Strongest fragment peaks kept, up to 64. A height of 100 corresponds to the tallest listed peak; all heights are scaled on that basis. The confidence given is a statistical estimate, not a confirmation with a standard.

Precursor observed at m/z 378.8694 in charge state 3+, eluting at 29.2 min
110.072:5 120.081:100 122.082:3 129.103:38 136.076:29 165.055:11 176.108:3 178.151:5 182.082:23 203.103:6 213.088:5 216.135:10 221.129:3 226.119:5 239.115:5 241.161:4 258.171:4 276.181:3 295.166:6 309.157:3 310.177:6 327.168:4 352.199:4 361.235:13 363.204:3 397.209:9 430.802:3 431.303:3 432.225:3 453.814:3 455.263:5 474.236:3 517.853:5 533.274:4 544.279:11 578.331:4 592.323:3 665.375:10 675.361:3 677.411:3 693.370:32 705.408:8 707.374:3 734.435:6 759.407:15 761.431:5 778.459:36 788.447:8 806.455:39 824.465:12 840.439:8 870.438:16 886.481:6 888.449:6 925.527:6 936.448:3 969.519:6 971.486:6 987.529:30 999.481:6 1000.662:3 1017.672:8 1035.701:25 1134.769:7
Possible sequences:
* PQTKHLTFY, probability 0.99
PTMs: none
Precursor error: -0.5 ppm
Explained intensity: 41%
Cleavages seen: 7 of 8
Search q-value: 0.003
Protein: Putative C->U-editing enzyme APOBEC-4 (APOBEC4, Q8WW27)
Neutral mass: 1133.586 Da
Residues the ladder does not order: P1-Q2
Matched peaks:
110.072 5 imm(H)
120.081 100 imm(F)
122.082 3 ?
129.103 38 ?
136.076 29 imm(Y)
165.055 11 ?
176.108 3 ?
178.151 5 ?
182.082 23 y1
203.103 6 ?
213.088 5 ?
216.135 10 ?
221.129 3 ?
226.119 5 b2
239.115 5 ?
241.161 4 ?
258.171 4 ?
276.181 3 ?
295.166 6 ?
309.157 3 b3-18
310.177 6 ?
327.168 4 b3
352.199 4 int(HLT)
361.235 13 ?
363.204 3 ?
397.209 9 ?
430.802 3 ?
431.303 3 ?
432.225 3 ?
453.814 3 ?
455.263 5 b4
474.236 3 ?
517.853 5 ?
533.274 4 ?
544.279 11 ?
578.331 4 ?
592.323 3 b5
665.375 10 ?
675.361 3 ?
677.411 3 a6
693.370 32 ?
705.408 8 b6
707.374 3 ?
734.435 6 ?
759.407 15 ?
761.431 5 ?
778.459 36 a7
788.447 8 b7-18
806.455 39 b7
824.465 12 ?
840.439 8 ?
870.438 16 ?
886.481 6 ?
888.449 6 ?
925.527 6 ?
936.448 3 ?
969.519 6 ?
971.486 6 ?
987.529 30 ?
999.481 6 ?
1000.662 3 ?
1017.672 8 ?
1035.701 25 ?
1134.769 7 ?
Probably mixed in: M[+15.9949]TESKFSKY, charge 3, m/z 379.51; its peaks: 310.177 = y2, 397.209 = y3, 544.279 = y4, 759.407 = y6, 888.449 = y7

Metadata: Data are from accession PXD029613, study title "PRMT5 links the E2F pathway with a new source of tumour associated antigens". Species: Homo sapiens. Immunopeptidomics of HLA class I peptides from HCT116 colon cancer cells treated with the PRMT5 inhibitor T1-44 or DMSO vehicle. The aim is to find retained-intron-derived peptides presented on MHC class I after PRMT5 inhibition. The sample: strain: HCT116; material: colon cancer cells. Protease treatment was omitted before the peptides were measured. Instrument of acquisition: Orbitrap Fusion Lumos.